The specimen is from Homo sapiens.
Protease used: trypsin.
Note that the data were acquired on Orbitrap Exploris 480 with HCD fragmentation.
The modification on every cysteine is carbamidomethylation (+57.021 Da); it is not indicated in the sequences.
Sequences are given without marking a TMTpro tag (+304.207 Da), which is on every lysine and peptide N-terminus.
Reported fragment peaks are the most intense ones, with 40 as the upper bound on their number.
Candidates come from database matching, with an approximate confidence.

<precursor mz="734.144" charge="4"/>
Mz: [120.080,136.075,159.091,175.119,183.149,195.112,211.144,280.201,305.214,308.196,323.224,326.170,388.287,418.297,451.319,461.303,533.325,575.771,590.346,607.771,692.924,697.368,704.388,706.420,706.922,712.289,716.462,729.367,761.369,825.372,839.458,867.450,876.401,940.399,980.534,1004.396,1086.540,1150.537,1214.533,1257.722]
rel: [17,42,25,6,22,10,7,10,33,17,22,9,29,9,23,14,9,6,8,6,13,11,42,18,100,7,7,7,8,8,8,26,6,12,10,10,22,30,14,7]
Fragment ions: imm F at 120.08, imm Y at 136.08, y1 at 175.12, int. PI-CO at 183.15, int. PP at 195.11, int. PI at 211.14, whole tag at 305.21, int. PPI at 308.20, int. PLD at 326.17, b1 at 418.30, b2 at 533.33, y9-CH4SO^2 at 575.77, b3 at 590.35, y9^2 at 607.77, b4 at 704.39, b7^2 at 706.92, y5-CH4SO at 712.29, y12-CH4SO^2 at 729.37, y12^2 at 761.37, y6-CH4SO at 825.37, a5 at 839.46, b5 at 867.45, y7-CH4SO at 940.40, b6 at 980.53, y7 at 1004.40, y9-CH4SO at 1150.54, y9 at 1214.53
Leading candidate: LDGNYLKPPIPLDLM(ox)M(ox)CFR
ID confidence: 0.99
Elemental formula: C120[13C]14H215N27[15N]4O35S3
Calculated monoisotopic mass: 2932.5510 Da
Bond coverage: 10 of 18
Protein: Prolargin (PRELP, P51888)
Position in protein: 357-375
Species: Homo sapiens
Observed mass: 2932.547 Da
Order not shown by the fragments: P8-I10, P11-L12, D13-F18